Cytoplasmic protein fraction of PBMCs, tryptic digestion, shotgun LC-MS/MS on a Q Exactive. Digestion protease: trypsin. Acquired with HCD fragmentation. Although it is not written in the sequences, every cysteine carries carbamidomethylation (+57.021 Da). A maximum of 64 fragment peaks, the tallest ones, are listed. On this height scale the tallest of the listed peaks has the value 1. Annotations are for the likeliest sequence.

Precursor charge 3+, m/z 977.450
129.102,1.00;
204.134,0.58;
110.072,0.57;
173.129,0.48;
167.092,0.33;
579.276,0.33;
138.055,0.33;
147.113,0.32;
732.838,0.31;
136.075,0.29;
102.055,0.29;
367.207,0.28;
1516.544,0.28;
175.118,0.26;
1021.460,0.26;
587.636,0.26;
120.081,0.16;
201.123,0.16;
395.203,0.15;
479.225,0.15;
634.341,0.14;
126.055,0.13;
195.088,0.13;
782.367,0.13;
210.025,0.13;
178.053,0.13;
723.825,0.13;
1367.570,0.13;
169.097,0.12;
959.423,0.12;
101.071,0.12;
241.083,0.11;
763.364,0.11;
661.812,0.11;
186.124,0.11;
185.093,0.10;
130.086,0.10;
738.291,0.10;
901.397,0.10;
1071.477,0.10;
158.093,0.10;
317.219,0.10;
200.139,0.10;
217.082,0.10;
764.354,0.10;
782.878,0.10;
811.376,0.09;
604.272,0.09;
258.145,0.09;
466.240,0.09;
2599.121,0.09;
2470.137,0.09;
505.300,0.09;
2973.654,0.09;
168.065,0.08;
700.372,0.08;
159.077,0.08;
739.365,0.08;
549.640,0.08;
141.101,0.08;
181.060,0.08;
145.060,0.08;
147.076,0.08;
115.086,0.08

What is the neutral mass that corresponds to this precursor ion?
2929.328 Da, found by subtracting 1.00728 from the m/z and multiplying the difference by 3.

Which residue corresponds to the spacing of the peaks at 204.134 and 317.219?
Subtraction gives 113.085, which matches the residue mass of leucine or isoleucine (L/I) (113.084).

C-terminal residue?
Lysine (K)

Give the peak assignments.
- 147.113: y1+
- 204.134: y2+
- 317.219: y3+
- 505.300: y5+
- 634.341: y6+
- 201.123: b2+
- 258.145: b3+
- 395.203: b4+
- 466.240: b5+
- 739.365: b7+
- 579.276: b10++
- 732.838: b13++
- 782.367: b14++
- 129.102: y1-H2O+
- 130.086: y1-NH3+
- 186.124: y2-H2O+
- 723.825: b13-H2O++
- 173.129: a2+
- 367.207: a4+
- 145.060: SG internal
- 167.092: GH-CO internal
- 195.088: GH internal
- 217.082: SE internal
- 102.055: imm E
- 110.072: imm H
- 120.081: imm F
- 136.075: imm Y

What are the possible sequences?
SLGHACIRFDYSGVGSSDGNSEESTLGK (prob. 99%)

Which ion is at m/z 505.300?
That's y5+ at m/z 505.300, in other words the last 5 residues (STLGK), charge 1+.

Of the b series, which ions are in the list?
b2, b3, b4, b5, b7, b10, b13 and b14.

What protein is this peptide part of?
Palmitoyl-protein thioesterase ABHD10, mitochondrial (ABHD10, Q9NUJ1), residues 102 to 129.

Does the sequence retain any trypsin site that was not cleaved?
1 altogether: after R8.